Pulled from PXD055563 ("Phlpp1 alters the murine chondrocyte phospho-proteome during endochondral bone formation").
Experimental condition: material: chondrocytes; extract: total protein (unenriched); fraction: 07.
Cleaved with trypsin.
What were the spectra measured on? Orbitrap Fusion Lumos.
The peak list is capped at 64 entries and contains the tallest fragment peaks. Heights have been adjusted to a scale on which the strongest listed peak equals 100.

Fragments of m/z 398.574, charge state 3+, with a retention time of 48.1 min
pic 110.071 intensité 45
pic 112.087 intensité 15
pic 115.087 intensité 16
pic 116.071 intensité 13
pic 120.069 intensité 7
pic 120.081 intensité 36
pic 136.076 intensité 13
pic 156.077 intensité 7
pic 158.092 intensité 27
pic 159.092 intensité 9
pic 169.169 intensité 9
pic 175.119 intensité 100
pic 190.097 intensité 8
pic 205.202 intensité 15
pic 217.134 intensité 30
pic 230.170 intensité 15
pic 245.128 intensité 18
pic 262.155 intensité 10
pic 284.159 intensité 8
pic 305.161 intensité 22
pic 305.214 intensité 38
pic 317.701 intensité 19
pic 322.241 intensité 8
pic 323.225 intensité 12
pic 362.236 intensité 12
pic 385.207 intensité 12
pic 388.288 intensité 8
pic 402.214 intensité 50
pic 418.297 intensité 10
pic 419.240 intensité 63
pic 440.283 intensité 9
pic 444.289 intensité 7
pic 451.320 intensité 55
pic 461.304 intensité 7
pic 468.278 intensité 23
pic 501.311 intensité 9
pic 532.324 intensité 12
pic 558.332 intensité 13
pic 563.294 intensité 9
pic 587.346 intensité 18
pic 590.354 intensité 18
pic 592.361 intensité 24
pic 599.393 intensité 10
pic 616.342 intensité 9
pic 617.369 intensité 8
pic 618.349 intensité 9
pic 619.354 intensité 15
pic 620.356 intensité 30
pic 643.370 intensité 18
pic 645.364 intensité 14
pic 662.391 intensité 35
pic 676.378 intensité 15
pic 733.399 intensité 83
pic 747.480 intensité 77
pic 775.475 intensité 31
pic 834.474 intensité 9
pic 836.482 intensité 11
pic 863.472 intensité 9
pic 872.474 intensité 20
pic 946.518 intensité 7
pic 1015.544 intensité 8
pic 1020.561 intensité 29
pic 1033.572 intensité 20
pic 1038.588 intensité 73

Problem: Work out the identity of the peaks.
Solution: y1 +R (175.119), y3 +PF (419.240), y4 +L (532.324), y5 +S (619.354), y6 +G (676.378), y7 +G (733.399), b4 (662.391), b5 +L (775.475), y1-17 (158.092), y2-17 (305.161), y3-17 (402.214), b2-17 (501.311), b3-17 (558.332), b4-17 (645.364), a5 (747.480), immonium R-17 (112.087), immonium F (120.081), cleaved tag (305.214)

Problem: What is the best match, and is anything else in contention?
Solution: (tmtpro)-RGGSLPFR
Assignment confidence: 0.99

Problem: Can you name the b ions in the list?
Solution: b4 and b5.

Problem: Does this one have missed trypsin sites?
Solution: Yes; the enzyme missed 1, after R1.

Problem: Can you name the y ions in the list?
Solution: y1, y3, y4, y5, y6 and y7.

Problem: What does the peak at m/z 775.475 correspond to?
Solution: The peak at m/z 775.475 is assigned to b5, which represents the first 5 residues (RGGSL), charge 1+.